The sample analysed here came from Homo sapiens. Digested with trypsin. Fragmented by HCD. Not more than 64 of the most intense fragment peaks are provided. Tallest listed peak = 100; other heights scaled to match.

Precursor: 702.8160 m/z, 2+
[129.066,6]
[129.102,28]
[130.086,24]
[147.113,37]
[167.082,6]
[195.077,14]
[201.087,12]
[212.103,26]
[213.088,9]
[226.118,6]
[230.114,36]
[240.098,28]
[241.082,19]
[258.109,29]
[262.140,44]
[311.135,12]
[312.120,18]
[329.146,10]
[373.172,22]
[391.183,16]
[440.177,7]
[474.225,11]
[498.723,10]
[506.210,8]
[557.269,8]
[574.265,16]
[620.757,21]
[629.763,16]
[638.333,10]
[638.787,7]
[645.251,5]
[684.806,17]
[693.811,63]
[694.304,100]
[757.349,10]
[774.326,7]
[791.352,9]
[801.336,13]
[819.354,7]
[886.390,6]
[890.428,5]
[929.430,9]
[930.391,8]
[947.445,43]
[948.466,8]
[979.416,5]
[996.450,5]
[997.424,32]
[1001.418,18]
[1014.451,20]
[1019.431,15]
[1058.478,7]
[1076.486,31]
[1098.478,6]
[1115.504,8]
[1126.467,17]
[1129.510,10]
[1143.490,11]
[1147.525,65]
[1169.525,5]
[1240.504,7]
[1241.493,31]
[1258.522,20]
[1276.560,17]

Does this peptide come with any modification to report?
No, none to report.

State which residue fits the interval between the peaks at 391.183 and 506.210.
That is a gap of 115.027, so it matches aspartate (D) (residue mass 115.027).

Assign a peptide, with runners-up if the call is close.
QEAEGVREDEDK, 99%

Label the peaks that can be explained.
129.102 (y1-H2O), 130.086 (y1-NH3), 147.113 (y1), 201.087 (int EA), 230.114 (a2), 240.098 (b2-H2O), 241.082 (b2-NH3), 258.109 (b2), 262.140 (y2), 311.135 (b3-H2O), 312.120 (b3-NH3), 329.146 (b3), 373.172 (y3-H2O), 391.183 (y3), 440.177 (b4-H2O), 474.225 (y8²⁺), 498.723 (b9-H2O²⁺), 506.210 (y4), 574.265 (y10²⁺), 620.757 (b11-H2O²⁺), 629.763 (b11²⁺), 638.787 (y11²⁺), 693.811 (prec-H2O²⁺), 694.304 (prec-NH3²⁺), 774.326 (y6-NH3), 791.352 (y6), 890.428 (y7), 929.430 (y8-H2O), 947.445 (y8), 997.424 (b9-NH3), 1014.451 (b9), 1058.478 (y9-H2O), 1076.486 (y9), 1115.504 (a10), 1126.467 (b10-NH3), 1129.510 (y10-H2O), 1143.490 (b10), 1147.525 (y10), 1240.504 (b11-H2O), 1241.493 (b11-NH3), 1258.522 (b11), 1276.560 (y11)